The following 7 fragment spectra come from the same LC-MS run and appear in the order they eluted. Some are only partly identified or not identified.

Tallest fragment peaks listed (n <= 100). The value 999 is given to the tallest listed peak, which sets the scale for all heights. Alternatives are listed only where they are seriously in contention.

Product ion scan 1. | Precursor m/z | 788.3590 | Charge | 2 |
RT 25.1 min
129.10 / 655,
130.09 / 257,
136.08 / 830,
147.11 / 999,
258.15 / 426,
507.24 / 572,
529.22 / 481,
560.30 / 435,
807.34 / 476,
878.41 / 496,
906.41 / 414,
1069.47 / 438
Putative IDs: {"(+57.02)-RASTSSC(+57.02)VYSSGEK": "35%", "anything else": "65%"}
Ions assigned: 147.11 = y1, 136.08 = Imm-Y, 129.10 = y1-H2O, 507.24 = y5, 878.41 = a8, 807.34 = b7, 1069.47 = b9, 258.15 = y2-H2O, 906.41 = b8, 130.09 = y1-NH3

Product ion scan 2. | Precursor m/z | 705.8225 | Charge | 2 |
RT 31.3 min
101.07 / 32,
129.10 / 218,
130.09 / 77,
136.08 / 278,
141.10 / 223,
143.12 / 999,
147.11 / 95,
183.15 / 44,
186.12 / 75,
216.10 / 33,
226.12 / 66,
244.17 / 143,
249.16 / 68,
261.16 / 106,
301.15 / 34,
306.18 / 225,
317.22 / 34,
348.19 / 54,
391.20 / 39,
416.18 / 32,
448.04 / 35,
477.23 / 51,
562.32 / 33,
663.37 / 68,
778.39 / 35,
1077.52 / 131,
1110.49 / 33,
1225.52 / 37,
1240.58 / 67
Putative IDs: {"(+57.02)-KDDEEFIESNK": "85%", "anything else": "15%"}
Precursor mass error: -0.4 ppm
Cleavages seen: 7 of 10
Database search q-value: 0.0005
Ions assigned: 129.10 = y1-H2O, 261.16 = y2, 147.11 = y1, 130.09 = y1-NH3, 186.12 = b1, 348.19 = y3, 477.23 = y4, 1225.52 = y10, 301.15 = b2, 1110.49 = y9, 416.18 = b3

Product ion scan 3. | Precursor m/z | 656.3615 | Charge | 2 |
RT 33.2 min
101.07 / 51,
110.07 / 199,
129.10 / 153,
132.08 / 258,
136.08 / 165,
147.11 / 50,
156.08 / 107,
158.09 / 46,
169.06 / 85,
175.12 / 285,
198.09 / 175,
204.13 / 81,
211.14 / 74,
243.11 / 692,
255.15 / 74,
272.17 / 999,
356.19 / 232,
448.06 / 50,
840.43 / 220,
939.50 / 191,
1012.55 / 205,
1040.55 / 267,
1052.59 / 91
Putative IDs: {"(+57.02)-GQIVSVNREPR": "40%", "anything else": "60%"}
Ions assigned: 272.17 = y2, 243.11 = b2, 175.12 = y1, 1040.55 = b9, 356.19 = b3, 840.43 = y7-NH3, 1012.55 = a9, 939.50 = y8-NH3, 1052.59 = y9-NH3, 255.15 = y2-NH3, 101.07 = Imm-Q, 158.09 = y1-NH3

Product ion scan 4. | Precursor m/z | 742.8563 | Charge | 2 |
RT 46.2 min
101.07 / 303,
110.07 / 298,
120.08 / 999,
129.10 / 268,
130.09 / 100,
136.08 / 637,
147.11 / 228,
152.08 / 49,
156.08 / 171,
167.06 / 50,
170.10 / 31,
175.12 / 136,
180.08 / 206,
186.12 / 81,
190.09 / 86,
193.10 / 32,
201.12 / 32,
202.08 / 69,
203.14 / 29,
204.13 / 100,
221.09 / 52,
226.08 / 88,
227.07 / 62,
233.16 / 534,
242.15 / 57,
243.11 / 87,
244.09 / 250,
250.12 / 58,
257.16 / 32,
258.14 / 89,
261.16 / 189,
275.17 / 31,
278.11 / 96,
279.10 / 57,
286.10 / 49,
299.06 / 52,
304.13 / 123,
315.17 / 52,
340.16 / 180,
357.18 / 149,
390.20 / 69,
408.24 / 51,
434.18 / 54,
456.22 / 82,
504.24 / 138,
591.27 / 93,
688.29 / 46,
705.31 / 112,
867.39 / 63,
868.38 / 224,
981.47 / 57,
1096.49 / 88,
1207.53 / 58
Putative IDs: {"FLQDIYNSNN(+0.98)QK": "95%"}
Precursor mass error: +2.5 ppm
Cleavages seen: 10 of 11
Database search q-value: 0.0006
Ions assigned: 120.08 = Imm-F, 136.08 = Imm-Y, 233.16 = a2, 101.07 = Imm-Q, 129.10 = y1-H2O, 244.09 = internal QD, 147.11 = y1, 868.38 = y7, 261.16 = b2, 357.18 = internal LQD, 504.24 = b4, 705.31 = y6, 130.09 = y1-NH3, 278.11 = internal YN, 591.27 = y5, 258.14 = y2-NH3, 1096.49 = y9, 390.20 = y3, 202.08 = internal NS, 1207.53 = y10-NH3, 250.12 = internal YN-CO, 981.47 = b8, 242.15 = internal LQ, 688.29 = y6-NH3, 257.16 = y2-H2O, 275.17 = y2

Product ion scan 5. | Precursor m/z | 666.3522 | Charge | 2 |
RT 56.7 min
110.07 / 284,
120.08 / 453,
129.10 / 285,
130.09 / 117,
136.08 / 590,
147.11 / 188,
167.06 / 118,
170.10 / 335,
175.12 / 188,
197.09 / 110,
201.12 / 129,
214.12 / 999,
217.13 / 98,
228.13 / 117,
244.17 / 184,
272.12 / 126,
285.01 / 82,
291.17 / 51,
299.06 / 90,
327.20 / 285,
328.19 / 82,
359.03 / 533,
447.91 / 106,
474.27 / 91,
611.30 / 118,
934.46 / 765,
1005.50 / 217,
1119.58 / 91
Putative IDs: {"VNLAPFSEE(+57.02)LR": "70%", "VNLAPFSE(+57.02)ELR": "5%", "anything else": "25%"}
The peaks do not settle the modification site.
Ions assigned for the leading candidate: 214.12 = b2, 934.46 = y7, 120.08 = Imm-F, 327.20 = b3, 1005.50 = y8, 175.12 = y1, 228.13 = internal NL, 197.09 = b2-NH3, 474.27 = y3

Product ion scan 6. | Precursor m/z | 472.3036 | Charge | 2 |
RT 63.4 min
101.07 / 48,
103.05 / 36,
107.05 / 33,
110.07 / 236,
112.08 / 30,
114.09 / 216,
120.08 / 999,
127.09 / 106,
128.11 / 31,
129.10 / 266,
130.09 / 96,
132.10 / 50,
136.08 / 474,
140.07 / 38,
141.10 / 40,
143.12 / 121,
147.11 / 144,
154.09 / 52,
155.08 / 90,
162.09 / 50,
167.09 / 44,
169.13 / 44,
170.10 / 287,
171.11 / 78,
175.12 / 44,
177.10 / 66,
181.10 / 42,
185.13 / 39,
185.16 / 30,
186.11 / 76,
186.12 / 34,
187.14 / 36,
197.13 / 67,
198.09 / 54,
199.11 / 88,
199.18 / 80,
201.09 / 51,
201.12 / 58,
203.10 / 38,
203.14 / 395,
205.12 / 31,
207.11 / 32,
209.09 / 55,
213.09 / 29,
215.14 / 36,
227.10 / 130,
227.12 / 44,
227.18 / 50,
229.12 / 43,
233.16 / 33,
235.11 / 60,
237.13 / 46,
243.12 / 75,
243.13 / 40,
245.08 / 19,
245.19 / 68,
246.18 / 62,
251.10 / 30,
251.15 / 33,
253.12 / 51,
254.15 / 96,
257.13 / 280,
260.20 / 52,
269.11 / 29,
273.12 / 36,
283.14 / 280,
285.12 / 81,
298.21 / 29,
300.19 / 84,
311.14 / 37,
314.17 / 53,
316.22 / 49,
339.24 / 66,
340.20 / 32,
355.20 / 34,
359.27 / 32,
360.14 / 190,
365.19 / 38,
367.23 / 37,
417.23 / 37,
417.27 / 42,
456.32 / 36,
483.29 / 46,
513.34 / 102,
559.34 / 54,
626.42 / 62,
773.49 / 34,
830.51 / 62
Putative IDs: {"LGFLGPVIK": "99%"}
Precursor mass error: +2.5 ppm
Cleavages seen: 8 of 8
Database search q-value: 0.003
Ions assigned: 120.08 = Imm-F, 129.10 = y1-H2O, 147.11 = y1, 143.12 = a2, 513.34 = y5, 130.09 = y1-NH3, 254.15 = internal GPV, 171.11 = b2, 626.42 = y6, 830.51 = y8, 260.20 = y2, 367.23 = internal LGPV, 456.32 = y4, 773.49 = y7, 359.27 = y3

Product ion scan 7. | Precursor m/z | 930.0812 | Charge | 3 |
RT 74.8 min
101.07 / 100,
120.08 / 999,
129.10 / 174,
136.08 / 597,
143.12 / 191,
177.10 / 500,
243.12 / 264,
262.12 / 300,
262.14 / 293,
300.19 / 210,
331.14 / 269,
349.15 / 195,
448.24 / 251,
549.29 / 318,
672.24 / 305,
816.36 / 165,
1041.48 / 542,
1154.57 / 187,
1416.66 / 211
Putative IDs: {"(+57.02)-FGSYC(+57.02)PTTC(+57.02)GIADFLSNYQTSVDK": "40%", "anything else": "60%"}
Ions assigned: 120.08 = Imm-F, 136.08 = Imm-Y, 1041.48 = y9, 177.10 = a1, 549.29 = y5, 672.24 = b5, 262.12 = b2, 262.14 = y2, 331.14 = b3-H2O, 448.24 = y4, 1416.66 = y12, 349.15 = b3, 1154.57 = y10, 129.10 = y1-H2O, 101.07 = Imm-Q

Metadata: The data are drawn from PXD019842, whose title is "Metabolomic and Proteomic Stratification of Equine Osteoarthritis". Sample from Equus caballus. The digesting enzyme was trypsin. Instrument of acquisition: Q Exactive.